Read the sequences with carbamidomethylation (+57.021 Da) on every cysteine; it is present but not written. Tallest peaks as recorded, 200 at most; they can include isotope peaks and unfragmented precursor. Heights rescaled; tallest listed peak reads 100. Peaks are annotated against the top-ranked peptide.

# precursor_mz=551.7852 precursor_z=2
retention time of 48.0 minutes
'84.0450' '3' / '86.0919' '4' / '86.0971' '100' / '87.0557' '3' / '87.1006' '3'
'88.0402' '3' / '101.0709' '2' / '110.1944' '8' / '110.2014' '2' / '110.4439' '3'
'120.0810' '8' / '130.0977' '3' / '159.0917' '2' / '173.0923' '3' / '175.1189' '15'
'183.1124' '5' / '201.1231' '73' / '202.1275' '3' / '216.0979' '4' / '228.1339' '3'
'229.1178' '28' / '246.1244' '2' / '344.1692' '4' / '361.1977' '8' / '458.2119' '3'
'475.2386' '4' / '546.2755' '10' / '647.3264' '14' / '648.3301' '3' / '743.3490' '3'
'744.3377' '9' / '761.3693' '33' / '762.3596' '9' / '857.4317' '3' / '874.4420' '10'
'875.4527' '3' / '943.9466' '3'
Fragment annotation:
175.1189  y1
361.1977  y2
475.2386  y3
546.2755  y4
647.3264  y5
761.3693  y6
874.4420  y7
229.1178  b2
344.1692  y2-NH3
458.2119  y3-NH3
743.3490  y6-H2O
744.3377  y6-NH3
857.4317  y7-NH3
88.0402  a1
201.1231  a2
173.0923  internal TA
216.0979  internal NT
228.1339  internal IN
86.0971  immonium L/I
87.0557  immonium N
159.0917  immonium W
87.1006  immonium L/I 13C
202.1275  a2 13C
648.3301  y5 13C
875.4527  y7 13C
Top hit: DLINTANWR (prob. 0.99)
Molecular formula: C48H75N15O15
Calculated monoisotopic mass: 1101.5567 Da
Intensity explained: 87%
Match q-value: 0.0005
From protein: Desmocollin-3 (DSC3, Q14574)
Taxon: Homo sapiens
Measured neutral mass: 1101.556 Da
Order not shown by the fragments: D1-L2

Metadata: The sample under study is from Homo sapiens. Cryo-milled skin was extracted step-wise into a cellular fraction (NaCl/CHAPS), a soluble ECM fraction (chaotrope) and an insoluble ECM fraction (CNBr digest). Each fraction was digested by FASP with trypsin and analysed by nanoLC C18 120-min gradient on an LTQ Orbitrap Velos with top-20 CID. Digested with trypsin. The instrument in this experiment was LTQ Orbitrap Velos.